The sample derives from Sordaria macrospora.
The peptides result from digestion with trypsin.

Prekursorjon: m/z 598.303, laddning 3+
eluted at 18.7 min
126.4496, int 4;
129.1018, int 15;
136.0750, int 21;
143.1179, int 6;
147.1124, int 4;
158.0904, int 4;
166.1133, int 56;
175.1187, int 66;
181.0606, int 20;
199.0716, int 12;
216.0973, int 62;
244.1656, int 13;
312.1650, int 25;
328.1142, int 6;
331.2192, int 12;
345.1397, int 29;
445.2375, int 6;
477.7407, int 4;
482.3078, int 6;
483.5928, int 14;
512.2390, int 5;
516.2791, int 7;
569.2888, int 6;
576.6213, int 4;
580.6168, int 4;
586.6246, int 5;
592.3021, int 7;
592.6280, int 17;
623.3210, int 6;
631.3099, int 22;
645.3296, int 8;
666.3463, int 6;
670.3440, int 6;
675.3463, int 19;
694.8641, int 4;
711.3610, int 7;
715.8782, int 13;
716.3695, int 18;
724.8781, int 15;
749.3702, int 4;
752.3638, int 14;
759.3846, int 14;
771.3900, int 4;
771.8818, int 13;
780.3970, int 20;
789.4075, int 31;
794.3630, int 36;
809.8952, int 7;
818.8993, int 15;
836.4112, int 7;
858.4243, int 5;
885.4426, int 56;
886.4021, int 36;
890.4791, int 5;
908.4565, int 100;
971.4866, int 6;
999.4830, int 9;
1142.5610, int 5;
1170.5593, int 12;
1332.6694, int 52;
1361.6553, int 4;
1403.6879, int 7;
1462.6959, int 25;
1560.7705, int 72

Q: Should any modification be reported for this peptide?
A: No, there is none to report.

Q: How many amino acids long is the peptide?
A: 15 residues.

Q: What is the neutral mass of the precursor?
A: The value is 1791.887 Da, the product of (m/z − 1.00728) and 3.

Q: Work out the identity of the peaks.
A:
* 175.1187 = y1
* 331.2192 = y2
* 166.1133 = y2²⁺
* 623.3210 = y4
* 312.1650 = y4²⁺
* 752.3638 = y5
* 908.4565 = y7
* 512.2390 = y8²⁺
* 675.3463 = y11²⁺
* 724.8781 = y12²⁺
* 483.5928 = y12³⁺
* 789.4075 = y13²⁺
* 569.2888 = y14³⁺
* 216.0973 = b2
* 345.1397 = b3
* 885.4426 = b8
* 1170.5593 = b11
* 1462.6959 = b13
* 809.8952 = b14²⁺
* 158.0904 = y1-NH3
* 1332.6694 = y11-NH3
* 666.3463 = y11-H2O²⁺
* 715.8782 = y12-H2O²⁺
* 716.3695 = y12-NH3²⁺
* 1560.7705 = y13-NH3
* 780.3970 = y13-H2O²⁺
* 199.0716 = b2-NH3
* 328.1142 = b3-NH3
* 592.3021 = prec-H2O³⁺
* 592.6280 = prec-NH3³⁺
* 136.0750 = immonium Y

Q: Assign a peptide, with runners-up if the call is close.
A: SQEVGLRDGVEYERR
Confidence in the match: 0.99
Runners-up: -